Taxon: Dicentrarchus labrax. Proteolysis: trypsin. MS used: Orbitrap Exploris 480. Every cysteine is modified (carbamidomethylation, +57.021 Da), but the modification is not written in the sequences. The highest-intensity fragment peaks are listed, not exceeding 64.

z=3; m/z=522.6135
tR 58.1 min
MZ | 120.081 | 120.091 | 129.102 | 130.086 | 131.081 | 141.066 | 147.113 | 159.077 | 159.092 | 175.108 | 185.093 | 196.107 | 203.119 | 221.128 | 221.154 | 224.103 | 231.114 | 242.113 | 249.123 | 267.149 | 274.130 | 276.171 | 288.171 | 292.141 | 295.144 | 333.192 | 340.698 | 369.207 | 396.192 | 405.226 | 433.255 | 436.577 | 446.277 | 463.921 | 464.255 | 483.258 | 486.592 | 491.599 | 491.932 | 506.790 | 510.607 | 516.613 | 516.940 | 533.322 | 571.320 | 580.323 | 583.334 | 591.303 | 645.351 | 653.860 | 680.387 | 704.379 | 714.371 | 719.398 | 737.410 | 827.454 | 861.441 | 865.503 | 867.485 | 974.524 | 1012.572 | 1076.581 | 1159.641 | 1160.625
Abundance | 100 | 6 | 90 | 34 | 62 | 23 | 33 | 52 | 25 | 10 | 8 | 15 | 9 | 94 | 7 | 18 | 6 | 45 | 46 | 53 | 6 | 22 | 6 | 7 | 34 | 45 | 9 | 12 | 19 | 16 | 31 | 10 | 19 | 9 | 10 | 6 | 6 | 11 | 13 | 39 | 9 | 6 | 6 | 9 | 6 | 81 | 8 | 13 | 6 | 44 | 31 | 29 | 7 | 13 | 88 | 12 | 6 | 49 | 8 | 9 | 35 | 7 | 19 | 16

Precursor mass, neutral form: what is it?
(m/z − 1.00728) × 3 = 1564.819 Da.

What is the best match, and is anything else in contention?
GTTFFFKGPHLWK, probability 0.99

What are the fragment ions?
120.081 immonium F | 129.102 y(1)-H2O | 130.086 y(1)-NH3 | 131.081 a(2) | 141.066 b(2)-H2O | 147.113 y(1) | 159.077 b(2) | 159.092 immonium W | 221.128 internal TF-CO | 231.114 internal TF-H2O | 242.113 b(3)-H2O | 249.123 internal TF | 267.149 internal FF-CO | 276.171 internal FK | 292.141 internal GPH | 295.144 internal FF | 333.192 y(2) | 340.698 y(5) 2+ | 369.207 y(6) 2+ | 396.192 internal TFF | 405.226 internal GPHL | 433.255 y(7) 2+ | 446.277 y(3) | 506.790 y(8) 2+ | 516.613 precursor-H2O 3+ | 516.940 precursor-NH3 3+ | 580.323 y(9) 2+ | 583.334 y(4) | 645.351 y(10)-NH3 2+ | 653.860 y(10) 2+ | 680.387 y(5) | 704.379 y(11) 2+ | 737.410 y(6) | 865.503 y(7) | 1012.572 y(8) | 1159.641 y(9)

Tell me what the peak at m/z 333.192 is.
You are looking at y(2) at m/z 333.192, which corresponds to the last 2 residues (WK), charge 1+.